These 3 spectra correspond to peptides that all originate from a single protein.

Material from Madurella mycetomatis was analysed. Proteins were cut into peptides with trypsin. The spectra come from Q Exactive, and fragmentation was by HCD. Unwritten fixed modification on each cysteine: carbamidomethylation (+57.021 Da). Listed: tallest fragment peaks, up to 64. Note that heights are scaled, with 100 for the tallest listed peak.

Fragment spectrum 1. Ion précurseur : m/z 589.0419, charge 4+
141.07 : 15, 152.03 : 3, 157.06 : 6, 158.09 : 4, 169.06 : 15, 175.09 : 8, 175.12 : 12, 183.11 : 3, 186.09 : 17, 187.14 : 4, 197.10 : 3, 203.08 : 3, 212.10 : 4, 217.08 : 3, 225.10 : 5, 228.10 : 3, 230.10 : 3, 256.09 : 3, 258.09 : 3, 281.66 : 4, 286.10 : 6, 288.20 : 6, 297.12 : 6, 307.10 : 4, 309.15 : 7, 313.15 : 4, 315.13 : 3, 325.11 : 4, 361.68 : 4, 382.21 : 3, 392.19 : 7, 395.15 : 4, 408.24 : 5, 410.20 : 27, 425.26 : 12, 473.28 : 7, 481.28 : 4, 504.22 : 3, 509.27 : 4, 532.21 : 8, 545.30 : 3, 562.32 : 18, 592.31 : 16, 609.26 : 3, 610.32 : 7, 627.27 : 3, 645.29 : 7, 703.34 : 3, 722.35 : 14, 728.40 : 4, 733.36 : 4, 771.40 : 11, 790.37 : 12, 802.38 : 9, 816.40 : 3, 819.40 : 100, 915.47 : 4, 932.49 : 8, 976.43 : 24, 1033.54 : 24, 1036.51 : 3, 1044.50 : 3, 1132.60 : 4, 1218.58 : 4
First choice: ANSSEVSHPPNTVTIPCHHIR, 99%
Peak identities:
a2: 158.09
b2-17: 169.06
y1: 175.12
b2: 186.09
SH-28 internal: 197.10
PN internal: 212.10
SE internal: 217.08
SH internal: 225.10
PC-28 internal: 230.10
b3-17: 256.09
PC internal: 258.09
y4^2+: 281.66
y2: 288.20
PPN internal: 309.15
PNT internal: 313.15
y5^2+: 361.68
PCH internal: 395.15
y3-17: 408.24
y6^2+: 410.20
y3: 425.26
PPNTV internal: 509.27
PCHH internal: 532.21
y4: 562.32
PPNTVT internal: 610.32
PCHHI internal: 645.29
y5: 722.35
y13^2+: 771.40
y6-17: 802.38
b16^2+: 816.40
y6: 819.40
y7-17: 915.47
y7: 932.49
y8: 1033.54
y9: 1132.60

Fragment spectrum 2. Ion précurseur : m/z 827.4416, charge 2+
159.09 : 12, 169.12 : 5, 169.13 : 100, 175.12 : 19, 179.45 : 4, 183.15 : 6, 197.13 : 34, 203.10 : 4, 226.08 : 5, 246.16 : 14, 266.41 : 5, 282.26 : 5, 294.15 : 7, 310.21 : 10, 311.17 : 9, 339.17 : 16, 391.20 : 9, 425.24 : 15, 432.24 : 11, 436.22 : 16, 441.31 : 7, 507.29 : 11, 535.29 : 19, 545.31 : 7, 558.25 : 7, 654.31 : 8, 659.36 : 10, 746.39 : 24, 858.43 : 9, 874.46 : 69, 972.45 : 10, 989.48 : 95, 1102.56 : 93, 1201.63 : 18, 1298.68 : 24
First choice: QNLPVIDQSNLWAR, 99%
Peak identities:
immonium W: 159.09
PV-28 internal: 169.13
y1: 175.12
PV internal: 197.13
b2-17: 226.08
y2: 246.16
LPV internal: 310.21
b3-17: 339.17
PVID internal: 425.24
y3: 432.24
b4-17: 436.22
b5-17: 535.29
y5: 659.36
y6: 746.39
y7: 874.46
y8-17: 972.45
y8: 989.48
y9: 1102.56
y10: 1201.63
y11: 1298.68

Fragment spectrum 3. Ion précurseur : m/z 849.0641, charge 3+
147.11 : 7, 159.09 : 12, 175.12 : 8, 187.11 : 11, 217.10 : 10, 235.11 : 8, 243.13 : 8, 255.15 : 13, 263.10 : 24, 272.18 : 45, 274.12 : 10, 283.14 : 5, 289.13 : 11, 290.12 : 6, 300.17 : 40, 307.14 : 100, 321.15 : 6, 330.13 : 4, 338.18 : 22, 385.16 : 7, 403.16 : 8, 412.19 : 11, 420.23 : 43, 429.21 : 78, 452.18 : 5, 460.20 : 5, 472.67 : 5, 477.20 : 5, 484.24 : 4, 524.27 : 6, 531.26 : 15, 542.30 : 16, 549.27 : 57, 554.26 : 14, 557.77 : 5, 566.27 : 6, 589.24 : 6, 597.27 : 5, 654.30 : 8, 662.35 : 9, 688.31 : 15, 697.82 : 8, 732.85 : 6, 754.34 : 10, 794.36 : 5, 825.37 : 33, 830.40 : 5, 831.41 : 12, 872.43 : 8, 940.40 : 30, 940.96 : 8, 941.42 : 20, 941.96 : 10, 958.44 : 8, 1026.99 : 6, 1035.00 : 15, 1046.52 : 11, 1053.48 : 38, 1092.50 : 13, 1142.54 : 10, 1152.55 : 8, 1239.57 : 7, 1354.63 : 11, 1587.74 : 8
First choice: FDVDSTHRPHNSVIDAAESEYR, 99%
Peak identities:
y1: 175.12
a2: 235.11
b2: 263.10
y2-17: 321.15
DVD internal: 330.13
y2: 338.18
b4: 477.20
y4: 554.26
b12-18^2+: 688.31
y6: 754.34
y7: 825.37
y15^2+: 872.43
y8: 940.40
y16^2+: 940.96
b8-17: 941.42
b8: 958.44
y18^2+: 1035.00
y9: 1053.48
y19^2+: 1092.50
y10: 1152.55
y11: 1239.57
y14: 1587.74

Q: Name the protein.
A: Woronin body major protein (MMYC01_210420, A0A175VPL2).

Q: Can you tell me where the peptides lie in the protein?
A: FDVDSTHRPHNSVIDAAESEYR (78-99), ANSSEVSHPPNTVTIPCHHIR (238-258), QNLPVIDQSNLWAR (344-357).

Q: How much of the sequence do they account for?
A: 57 of 393 residues; coverage 15%.